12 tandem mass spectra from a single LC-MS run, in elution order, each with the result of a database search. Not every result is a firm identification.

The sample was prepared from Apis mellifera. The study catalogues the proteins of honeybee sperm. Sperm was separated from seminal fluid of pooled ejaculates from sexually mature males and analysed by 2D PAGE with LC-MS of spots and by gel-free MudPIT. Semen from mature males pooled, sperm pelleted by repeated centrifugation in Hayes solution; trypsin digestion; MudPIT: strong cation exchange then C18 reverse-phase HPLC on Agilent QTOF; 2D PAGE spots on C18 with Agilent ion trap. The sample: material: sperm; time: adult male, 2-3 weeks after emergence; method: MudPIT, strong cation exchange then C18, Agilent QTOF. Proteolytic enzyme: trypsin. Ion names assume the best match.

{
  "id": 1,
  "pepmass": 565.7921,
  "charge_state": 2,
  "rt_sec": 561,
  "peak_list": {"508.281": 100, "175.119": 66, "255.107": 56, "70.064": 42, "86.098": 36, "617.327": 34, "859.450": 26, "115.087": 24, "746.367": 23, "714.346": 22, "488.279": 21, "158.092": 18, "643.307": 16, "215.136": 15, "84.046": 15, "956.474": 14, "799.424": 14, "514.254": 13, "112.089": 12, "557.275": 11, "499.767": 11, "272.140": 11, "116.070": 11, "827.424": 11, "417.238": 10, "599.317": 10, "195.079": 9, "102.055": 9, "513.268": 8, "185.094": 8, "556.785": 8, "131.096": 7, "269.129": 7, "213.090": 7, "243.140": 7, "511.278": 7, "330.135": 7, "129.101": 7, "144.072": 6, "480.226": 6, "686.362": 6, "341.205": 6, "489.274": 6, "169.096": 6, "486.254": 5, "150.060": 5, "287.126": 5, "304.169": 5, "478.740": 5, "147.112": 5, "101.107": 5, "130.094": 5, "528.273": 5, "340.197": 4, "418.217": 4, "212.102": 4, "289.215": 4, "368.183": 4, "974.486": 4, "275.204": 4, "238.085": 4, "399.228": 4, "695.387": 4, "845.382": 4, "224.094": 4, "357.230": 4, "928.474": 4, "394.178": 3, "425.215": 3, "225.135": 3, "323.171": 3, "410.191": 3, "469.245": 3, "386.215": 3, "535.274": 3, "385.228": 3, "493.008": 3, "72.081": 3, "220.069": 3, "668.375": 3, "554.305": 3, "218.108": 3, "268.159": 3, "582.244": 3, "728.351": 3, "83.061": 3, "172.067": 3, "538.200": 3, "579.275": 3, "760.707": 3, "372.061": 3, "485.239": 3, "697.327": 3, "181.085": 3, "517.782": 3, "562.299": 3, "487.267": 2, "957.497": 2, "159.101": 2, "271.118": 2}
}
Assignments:
175.119	y(1) +R
489.274	y(4) +NTV
859.450	y(8)
513.268	b(6)
956.474	b(10)
158.092	y(1)-NH3
357.230	y(3)-H2O
386.215	y(7)-NH3++
928.474	a(10)
556.785	parent-H2O++
557.275	parent-NH3++
70.064	immonium P
72.081	immonium V
84.046	immonium E-H2O
102.055	immonium E
112.089	immonium R-NH3
Possible identities:
* SSPAAVENTVR [40%]
* VDWIEALER [15%]
Another sequence also explains some of the peaks.

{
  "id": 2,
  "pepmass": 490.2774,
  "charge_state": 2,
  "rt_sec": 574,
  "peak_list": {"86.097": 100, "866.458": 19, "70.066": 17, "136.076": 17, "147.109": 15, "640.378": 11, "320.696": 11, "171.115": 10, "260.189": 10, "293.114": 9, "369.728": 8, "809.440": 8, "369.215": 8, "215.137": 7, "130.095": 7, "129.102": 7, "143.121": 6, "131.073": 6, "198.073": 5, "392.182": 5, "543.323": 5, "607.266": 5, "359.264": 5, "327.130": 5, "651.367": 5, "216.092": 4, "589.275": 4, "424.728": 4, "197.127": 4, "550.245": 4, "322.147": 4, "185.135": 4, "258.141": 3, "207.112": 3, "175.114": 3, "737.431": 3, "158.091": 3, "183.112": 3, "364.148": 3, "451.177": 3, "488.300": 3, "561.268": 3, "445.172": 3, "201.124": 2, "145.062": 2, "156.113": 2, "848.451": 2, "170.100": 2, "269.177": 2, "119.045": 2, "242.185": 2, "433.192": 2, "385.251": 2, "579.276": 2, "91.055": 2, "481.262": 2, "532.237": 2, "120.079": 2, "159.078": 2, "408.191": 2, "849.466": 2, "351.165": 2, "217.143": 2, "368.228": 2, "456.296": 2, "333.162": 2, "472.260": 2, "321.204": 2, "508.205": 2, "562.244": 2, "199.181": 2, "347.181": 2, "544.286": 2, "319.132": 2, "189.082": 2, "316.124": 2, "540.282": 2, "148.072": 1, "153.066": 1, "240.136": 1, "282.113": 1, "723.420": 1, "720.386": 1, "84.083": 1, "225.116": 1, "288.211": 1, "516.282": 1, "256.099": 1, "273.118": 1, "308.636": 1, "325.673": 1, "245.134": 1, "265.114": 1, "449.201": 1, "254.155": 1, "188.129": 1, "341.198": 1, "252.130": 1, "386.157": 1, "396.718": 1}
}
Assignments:
147.109	y(1) +K
260.189	y(2) +I
359.264	y(3) +V
488.300	y(4) +E
651.367	y(5) +Y
809.440	y(7) +SA
866.458	y(8) +G
171.115	b(2) +IG
258.141	b(3) +S
129.102	y(1)-H2O
242.185	y(2)-H2O
396.718	y(7)-NH3++
848.451	y(8)-H2O
849.466	y(8)-NH3
424.728	y(8)-H2O++
240.136	b(3)-H2O
143.121	a(2)
481.262	parent-H2O++
145.062	int. GS
159.078	int. SA
216.092	int. GSA
265.114	int. YE-CO
293.114	int. YE
364.148	int. AYE
392.182	int. YEV
451.177	int. SAYE
84.083	immonium K-NH3
86.097	immonium L/I
136.076	immonium Y
Possible identities:
* IGSAYEVIK [99%]
Modifications: none
Calculated mass: 978.5386 Da
Intensity explained: 54%
Stretches of unproven order: none

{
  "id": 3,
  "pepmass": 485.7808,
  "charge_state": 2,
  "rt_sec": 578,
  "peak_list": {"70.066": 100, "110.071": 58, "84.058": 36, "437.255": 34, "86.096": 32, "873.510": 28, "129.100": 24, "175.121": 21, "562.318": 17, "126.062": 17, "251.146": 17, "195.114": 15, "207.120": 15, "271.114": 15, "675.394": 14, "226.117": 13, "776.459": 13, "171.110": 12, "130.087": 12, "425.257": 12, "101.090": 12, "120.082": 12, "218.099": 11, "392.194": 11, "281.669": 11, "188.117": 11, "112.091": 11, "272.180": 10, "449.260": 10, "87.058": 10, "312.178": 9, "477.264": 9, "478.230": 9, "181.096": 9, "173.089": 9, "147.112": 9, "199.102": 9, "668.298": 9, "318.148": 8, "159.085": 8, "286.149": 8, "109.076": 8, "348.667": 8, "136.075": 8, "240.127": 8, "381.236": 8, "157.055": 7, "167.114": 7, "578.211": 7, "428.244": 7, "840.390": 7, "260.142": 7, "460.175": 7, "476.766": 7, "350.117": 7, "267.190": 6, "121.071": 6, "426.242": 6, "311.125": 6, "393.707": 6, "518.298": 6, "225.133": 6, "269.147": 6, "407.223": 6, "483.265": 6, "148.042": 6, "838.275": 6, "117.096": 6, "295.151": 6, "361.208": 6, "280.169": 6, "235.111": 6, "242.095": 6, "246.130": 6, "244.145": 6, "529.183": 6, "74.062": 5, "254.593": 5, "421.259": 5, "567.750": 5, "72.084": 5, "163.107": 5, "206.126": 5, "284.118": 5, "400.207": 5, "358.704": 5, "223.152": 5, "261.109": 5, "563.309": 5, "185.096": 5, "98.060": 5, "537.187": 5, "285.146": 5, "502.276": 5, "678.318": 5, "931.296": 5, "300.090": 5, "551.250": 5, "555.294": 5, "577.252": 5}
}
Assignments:
175.121	y(1) +R
312.178	y(2) +H
425.257	y(3) +I
562.318	y(4) +H
281.669	y(4)++
675.394	y(5) +L
776.459	y(6) +T
873.510	y(7) +P
437.255	y(7)++
195.114	b(2) +PP
295.151	y(2)-NH3
428.244	y(7)-H2O++
167.114	a(2)
476.766	parent-H2O++
477.264	parent-NH3++
70.066	immonium P
74.062	immonium T
86.096	immonium L/I
110.071	immonium H
Possible identities:
* PPTLHIHR [99%]
Modifications: none
Calculated mass: 969.5508 Da
Intensity explained: 38%
Stretches of unproven order: none

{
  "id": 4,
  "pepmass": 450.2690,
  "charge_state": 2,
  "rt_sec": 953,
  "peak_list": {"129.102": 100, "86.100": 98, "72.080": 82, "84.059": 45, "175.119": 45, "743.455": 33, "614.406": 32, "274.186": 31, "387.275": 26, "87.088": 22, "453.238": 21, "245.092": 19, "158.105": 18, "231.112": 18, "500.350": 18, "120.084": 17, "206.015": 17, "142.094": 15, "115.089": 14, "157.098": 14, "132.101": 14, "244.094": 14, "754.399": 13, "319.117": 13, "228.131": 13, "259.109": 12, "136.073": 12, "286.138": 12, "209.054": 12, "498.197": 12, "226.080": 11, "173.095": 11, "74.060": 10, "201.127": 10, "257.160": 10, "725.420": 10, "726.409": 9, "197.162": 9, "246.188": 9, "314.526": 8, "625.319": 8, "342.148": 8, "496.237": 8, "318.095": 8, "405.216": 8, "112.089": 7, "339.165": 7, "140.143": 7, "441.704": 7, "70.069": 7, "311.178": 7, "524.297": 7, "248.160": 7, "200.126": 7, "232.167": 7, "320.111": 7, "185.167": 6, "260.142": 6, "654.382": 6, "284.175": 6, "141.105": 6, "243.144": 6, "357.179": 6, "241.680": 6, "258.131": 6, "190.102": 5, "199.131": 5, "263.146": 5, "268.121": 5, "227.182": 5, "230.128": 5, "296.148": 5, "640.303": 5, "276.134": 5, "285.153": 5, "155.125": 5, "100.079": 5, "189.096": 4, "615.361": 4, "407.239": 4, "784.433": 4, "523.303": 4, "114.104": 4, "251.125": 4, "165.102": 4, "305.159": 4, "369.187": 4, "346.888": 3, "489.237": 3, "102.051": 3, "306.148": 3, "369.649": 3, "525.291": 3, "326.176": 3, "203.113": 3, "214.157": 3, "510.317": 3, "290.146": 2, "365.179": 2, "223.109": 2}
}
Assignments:
175.119	y(1) +R
274.186	y(2) +V
387.275	y(3) +L
500.350	y(4) +L
614.406	y(5) +N
743.455	y(6) +E
157.098	b(2) +GV
286.138	b(3) +E
725.420	b(7)
257.160	y(2)-NH3
726.409	y(6)-NH3
268.121	b(3)-H2O
496.237	b(5)-NH3
129.102	a(2)
339.165	int. ENL-H2O
357.179	int. ENL
72.080	immonium V
112.089	immonium R-NH3
Possible identities:
* GVENLLVR [99%]
Modifications: none
Calculated mass: 898.5236 Da
Intensity explained: 37%
Stretches of unproven order: G1-V2

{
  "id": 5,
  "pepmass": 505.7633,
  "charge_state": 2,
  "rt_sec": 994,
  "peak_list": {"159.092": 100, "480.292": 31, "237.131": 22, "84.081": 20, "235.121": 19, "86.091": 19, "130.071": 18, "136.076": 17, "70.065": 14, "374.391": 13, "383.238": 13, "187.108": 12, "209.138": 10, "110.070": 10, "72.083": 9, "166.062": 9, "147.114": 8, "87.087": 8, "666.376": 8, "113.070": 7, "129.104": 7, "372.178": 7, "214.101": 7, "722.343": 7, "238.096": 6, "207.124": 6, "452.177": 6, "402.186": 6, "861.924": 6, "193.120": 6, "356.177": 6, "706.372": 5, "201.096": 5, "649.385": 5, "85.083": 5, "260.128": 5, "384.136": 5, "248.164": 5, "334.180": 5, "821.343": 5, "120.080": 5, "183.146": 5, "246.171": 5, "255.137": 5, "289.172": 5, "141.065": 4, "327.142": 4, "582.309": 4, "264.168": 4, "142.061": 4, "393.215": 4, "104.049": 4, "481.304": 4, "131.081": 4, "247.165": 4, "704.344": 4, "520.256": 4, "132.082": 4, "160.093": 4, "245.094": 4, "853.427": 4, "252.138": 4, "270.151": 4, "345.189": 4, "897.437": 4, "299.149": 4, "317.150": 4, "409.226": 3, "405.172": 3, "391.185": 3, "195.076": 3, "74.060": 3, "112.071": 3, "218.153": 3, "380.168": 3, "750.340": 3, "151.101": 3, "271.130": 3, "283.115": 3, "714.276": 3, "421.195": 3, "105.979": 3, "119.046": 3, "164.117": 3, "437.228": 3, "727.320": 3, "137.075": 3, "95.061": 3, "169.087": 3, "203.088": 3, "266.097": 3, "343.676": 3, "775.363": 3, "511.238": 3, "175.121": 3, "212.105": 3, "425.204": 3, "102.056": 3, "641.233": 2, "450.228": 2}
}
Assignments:
147.114	y(1) +K
383.238	y(3) +HV
480.292	y(4) +P
666.376	y(5) +W
129.104	y(1)-H2O
141.065	b(2)-H2O
327.142	b(3)-H2O
131.081	a(2)
317.150	a(3)
421.195	int. WPH
70.065	immonium P
72.083	immonium V
74.060	immonium T
84.081	immonium K-NH3
110.070	immonium H
159.092	immonium W
160.093	immonium W isotope
481.304	y(4) isotope
Possible identities:
* GTWWPHVK [85%]
Modifications: none
Calculated mass: 1009.5134 Da
Intensity explained: 36%
Stretches of unproven order: G1-W3, H6-V7

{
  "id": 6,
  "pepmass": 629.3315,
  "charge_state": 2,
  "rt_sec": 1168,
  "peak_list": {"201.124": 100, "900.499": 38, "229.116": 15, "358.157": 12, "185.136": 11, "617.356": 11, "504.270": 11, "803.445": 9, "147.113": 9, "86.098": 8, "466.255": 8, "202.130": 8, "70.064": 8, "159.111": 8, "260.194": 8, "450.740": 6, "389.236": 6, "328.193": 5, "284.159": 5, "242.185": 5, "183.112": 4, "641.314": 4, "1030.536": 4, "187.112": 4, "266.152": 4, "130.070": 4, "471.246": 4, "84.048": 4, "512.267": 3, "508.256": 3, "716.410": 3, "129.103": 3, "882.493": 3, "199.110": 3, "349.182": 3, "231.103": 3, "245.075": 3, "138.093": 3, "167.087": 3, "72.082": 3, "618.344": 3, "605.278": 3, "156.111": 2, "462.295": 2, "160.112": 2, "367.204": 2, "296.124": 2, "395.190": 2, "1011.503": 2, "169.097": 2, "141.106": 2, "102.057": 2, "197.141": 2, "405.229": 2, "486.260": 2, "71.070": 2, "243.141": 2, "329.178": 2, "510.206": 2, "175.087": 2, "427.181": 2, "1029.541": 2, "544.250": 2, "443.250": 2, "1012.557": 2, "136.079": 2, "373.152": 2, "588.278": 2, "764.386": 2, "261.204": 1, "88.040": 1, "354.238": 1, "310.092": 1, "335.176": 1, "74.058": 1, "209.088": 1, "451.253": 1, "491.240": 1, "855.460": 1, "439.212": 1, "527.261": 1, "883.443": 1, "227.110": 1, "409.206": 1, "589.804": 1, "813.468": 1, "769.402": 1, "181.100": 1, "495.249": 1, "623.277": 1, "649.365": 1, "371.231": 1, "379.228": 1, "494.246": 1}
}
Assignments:
147.113	y(1) +K
260.194	y(2) +I
389.236	y(3) +E
504.270	y(4) +D
617.356	y(5) +I
716.410	y(6) +V
803.445	y(7) +S
900.499	y(8) +P
450.740	y(8)++
1029.541	y(9) +E
229.116	b(2) +DL
358.157	b(3) +E
641.314	b(6) +PSV
129.103	y(1)-H2O
242.185	y(2)-H2O
371.231	y(3)-H2O
486.260	y(4)-H2O
882.493	y(8)-H2O
1011.503	y(9)-H2O
88.040	a(1)
201.124	a(2)
245.075	int. DE
266.152	int. PSV-H2O
284.159	int. PSV
471.246	int. IDEI
512.267	int. PSVID
70.064	immonium P
72.082	immonium V
86.098	immonium L/I
102.057	immonium E
202.130	a(2) isotope
Possible identities:
* DLEPSVIDEIK [99%]
Modifications: none
Calculated mass: 1256.6500 Da
Intensity explained: 67%
Stretches of unproven order: D1-L2

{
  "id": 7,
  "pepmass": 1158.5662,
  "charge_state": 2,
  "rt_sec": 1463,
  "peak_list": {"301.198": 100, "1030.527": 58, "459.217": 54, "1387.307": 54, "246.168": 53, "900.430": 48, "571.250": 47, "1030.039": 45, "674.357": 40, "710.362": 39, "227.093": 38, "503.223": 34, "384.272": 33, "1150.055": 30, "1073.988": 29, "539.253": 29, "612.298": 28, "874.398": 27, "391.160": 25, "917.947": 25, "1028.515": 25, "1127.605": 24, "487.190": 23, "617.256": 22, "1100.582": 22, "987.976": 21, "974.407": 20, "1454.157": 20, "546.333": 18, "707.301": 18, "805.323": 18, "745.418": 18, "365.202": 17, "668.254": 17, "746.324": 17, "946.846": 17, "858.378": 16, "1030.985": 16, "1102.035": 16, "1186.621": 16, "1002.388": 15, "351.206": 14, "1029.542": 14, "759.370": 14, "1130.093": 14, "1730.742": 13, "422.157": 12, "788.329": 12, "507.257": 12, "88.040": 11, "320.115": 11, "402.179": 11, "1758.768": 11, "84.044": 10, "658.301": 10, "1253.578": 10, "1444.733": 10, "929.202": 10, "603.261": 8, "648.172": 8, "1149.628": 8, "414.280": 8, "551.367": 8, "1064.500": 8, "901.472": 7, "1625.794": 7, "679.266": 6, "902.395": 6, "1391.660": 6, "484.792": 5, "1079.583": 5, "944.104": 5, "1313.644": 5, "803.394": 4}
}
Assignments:
301.198	y(3) +GPK
414.280	y(4) +I
674.357	y(6) +EM
803.394	y(7) +E
900.430	y(8) +P
1028.515	y(9) +K
1127.605	y(10) +V
1313.644	y(11) +W
1130.093	y(19)++
612.298	b(6)
759.370	b(7) +F
874.398	b(8) +D
1064.500	y(18)-H2O++
1625.794	b(14)-NH3
1150.055	parent-NH3++
391.160	int. QFD
487.190	int. PEEM
503.223	int. EEMI
617.256	int. PEQFD
84.044	immonium E-H2O
88.040	immonium D
Possible identities:
* GISPEQFDEWVKPEEMIGPK [99%]
Modifications: none
Calculated mass: 2315.1144 Da
Intensity explained: 33%
Stretches of unproven order: I2-Q6, E15-M16, G18-K20

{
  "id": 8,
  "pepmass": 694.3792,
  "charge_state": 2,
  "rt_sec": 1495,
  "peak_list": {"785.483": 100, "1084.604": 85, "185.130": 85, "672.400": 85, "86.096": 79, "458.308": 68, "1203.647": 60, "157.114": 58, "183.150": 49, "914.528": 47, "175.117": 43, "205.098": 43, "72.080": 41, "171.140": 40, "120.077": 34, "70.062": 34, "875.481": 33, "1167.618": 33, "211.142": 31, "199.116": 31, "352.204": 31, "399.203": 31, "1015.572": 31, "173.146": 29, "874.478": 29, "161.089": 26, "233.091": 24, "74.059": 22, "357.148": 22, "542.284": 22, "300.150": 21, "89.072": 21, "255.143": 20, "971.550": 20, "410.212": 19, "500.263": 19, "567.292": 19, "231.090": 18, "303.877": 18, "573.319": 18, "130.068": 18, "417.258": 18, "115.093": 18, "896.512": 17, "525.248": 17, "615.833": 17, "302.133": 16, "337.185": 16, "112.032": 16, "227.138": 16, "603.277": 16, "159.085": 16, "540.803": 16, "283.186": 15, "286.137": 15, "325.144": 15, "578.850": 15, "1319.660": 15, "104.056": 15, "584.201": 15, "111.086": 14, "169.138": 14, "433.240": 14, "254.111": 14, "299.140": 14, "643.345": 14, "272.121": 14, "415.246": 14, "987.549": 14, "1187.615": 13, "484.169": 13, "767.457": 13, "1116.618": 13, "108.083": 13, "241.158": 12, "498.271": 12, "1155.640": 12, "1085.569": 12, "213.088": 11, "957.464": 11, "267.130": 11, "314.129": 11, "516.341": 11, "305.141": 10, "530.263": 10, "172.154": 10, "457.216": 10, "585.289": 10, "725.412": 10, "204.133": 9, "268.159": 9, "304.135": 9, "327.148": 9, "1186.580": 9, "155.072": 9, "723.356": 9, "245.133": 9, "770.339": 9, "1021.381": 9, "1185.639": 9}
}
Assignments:
175.117	y(1) +R
417.258	y(3) +IE
874.478	y(7)
987.549	y(8) +I
1155.640	y(10) +AP
233.091	b(2) +TM
304.135	b(3) +A
1084.604	b(10)
74.059	a(1)
205.098	a(2)
70.062	immonium P
72.080	immonium V
86.096	immonium L/I
Possible identities:
* TMAPIIMNVIER [80%]

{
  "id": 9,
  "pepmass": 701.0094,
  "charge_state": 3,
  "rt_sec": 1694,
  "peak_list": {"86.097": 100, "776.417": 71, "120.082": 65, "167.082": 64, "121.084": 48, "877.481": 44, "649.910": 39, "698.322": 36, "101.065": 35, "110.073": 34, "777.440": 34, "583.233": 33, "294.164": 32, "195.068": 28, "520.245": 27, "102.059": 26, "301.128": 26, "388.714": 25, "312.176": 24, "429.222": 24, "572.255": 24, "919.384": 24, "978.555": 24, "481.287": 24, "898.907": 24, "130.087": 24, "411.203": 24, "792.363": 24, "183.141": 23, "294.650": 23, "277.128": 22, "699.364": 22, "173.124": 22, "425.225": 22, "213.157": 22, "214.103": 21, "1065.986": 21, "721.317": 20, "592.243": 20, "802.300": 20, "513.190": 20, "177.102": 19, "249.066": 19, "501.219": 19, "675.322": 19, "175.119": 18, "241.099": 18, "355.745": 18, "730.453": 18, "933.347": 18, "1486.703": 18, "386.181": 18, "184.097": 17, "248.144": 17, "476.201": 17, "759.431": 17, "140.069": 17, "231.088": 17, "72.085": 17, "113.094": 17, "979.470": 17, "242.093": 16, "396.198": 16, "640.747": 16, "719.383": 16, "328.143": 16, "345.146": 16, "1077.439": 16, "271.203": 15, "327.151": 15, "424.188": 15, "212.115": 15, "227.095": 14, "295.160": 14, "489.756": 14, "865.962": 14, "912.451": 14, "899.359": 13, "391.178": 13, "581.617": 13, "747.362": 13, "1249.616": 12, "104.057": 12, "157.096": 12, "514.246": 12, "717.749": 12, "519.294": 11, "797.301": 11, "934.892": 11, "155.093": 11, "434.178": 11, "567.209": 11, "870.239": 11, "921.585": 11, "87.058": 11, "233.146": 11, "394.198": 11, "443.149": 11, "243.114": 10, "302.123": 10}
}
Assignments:
175.119	y(1) +R
312.176	y(2) +H
719.383	y(5) +FFI
776.417	y(6) +G
388.714	y(6)++
877.481	y(7) +T
489.756	y(8)++ +T
294.164	y(2)-H2O
295.160	y(2)-NH3
747.362	y(12)-H2O++
242.093	b(2)-H2O
698.322	b(6)-H2O
86.097	immonium L/I
110.073	immonium H
120.082	immonium F
Possible identities:
* QMTLNQFEETTGFFIHR with an M+2 precursor [80%]

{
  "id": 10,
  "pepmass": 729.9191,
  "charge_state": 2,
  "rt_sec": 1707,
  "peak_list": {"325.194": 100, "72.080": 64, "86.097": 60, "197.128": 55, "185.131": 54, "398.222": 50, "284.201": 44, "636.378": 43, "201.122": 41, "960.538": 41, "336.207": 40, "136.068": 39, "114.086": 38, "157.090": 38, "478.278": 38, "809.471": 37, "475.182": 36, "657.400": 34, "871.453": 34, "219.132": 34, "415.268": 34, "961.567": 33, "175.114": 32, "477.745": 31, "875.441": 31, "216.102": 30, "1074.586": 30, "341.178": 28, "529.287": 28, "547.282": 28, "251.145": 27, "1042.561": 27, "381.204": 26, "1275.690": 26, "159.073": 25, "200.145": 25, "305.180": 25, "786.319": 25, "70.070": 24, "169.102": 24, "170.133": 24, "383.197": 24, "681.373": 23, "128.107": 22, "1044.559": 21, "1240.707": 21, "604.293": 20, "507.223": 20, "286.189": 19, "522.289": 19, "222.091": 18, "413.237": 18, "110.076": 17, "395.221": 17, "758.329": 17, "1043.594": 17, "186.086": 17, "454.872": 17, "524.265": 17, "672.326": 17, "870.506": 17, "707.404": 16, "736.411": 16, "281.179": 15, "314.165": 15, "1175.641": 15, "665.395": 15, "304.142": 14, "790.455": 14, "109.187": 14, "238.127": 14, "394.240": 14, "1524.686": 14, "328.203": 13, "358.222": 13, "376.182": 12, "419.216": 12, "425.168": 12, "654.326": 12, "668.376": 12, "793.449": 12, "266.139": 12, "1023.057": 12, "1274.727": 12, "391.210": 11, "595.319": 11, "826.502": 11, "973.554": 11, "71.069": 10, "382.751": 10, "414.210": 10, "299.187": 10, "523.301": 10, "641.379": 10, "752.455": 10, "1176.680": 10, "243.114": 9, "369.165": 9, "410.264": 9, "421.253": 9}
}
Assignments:
305.180	y(3) +TGK
523.301	y(5) +FA
636.378	y(6) +L
960.538	y(9) +PLN
1074.586	y(10) +N
1175.641	y(11) +T
1274.727	y(12) +V
185.131	b(2) +LA
284.201	b(3) +V
358.222	y(4)-H2O
529.287	y(10)-NH3++
72.080	immonium V
86.097	immonium L/I
Possible identities:
* LAVTNPLNLFATGK [99%]
Modifications: none
Calculated mass: 1457.8242 Da
Intensity explained: 19%
Stretches of unproven order: L1-A2, P6-N8, F10-A11, T12-K14

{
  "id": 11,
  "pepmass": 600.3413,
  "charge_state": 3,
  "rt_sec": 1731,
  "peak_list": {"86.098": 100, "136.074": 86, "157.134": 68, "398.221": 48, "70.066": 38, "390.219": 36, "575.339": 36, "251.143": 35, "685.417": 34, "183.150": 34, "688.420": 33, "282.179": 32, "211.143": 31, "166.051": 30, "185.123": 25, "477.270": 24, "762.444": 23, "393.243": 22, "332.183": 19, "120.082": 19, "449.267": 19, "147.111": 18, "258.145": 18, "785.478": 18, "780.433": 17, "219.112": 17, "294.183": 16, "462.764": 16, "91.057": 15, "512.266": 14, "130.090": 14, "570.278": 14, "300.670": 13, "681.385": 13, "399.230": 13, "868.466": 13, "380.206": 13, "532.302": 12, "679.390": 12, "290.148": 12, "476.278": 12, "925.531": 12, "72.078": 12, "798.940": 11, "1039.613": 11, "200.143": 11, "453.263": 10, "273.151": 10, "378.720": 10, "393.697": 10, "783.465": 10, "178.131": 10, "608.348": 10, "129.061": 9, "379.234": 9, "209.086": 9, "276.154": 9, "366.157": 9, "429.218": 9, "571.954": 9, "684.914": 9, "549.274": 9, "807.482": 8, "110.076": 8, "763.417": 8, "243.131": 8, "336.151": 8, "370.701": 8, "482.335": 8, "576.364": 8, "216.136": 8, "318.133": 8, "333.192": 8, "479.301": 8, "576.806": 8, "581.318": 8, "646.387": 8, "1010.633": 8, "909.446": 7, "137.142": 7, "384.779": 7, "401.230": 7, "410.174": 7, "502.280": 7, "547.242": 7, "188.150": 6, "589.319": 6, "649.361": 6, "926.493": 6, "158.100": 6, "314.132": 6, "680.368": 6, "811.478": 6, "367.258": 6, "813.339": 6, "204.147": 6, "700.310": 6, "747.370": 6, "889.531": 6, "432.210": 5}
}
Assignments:
147.111	y(1) +K
276.154	y(2) +E
476.278	y(4) +SI
575.339	y(5) +V
688.420	y(6) +I
785.478	y(7) +P
393.243	y(7)++
251.143	b(2) +IH
398.221	b(3) +F
608.348	b(5) +PL
679.390	b(6) +A
780.433	b(7) +T
762.444	b(14)++
130.090	y(1)-NH3
258.145	y(2)-H2O
380.206	b(3)-H2O
477.270	b(4)-H2O
282.179	int. PLA
336.151	int. ATY
70.066	immonium P
86.098	immonium L/I
120.082	immonium F
136.074	immonium Y
399.230	b(3) isotope
Possible identities:
* IHFPLATYAPIVSIEK [99%]
Modifications: none
Calculated mass: 1798.0029 Da
Intensity explained: 42%
Stretches of unproven order: I1-H2, P4-L5, Y8-A9, S13-I14

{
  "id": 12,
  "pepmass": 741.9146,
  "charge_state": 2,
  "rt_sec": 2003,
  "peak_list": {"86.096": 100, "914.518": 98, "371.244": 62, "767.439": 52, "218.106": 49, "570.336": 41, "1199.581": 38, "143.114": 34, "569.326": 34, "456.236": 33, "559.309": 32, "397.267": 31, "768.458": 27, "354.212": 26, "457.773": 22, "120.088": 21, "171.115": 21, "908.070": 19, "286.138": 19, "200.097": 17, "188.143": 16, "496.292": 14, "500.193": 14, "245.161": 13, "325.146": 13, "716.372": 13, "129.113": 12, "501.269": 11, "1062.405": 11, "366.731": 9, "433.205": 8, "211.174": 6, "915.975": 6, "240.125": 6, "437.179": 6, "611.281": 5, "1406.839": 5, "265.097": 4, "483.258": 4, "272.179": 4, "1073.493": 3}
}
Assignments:
272.179	y(2) +PR
371.244	y(3) +V
767.439	y(7)
914.518	y(8) +F
457.773	y(8)++
171.115	b(2) +GL
456.236	b(5) +IGD
569.326	b(6) +L
716.372	b(7) +F
354.212	y(3)-NH3
143.114	a(2)
286.138	int. IGD
86.096	immonium L/I
129.113	immonium R
Possible identities:
* GLIGDLFPALDVPR [65%]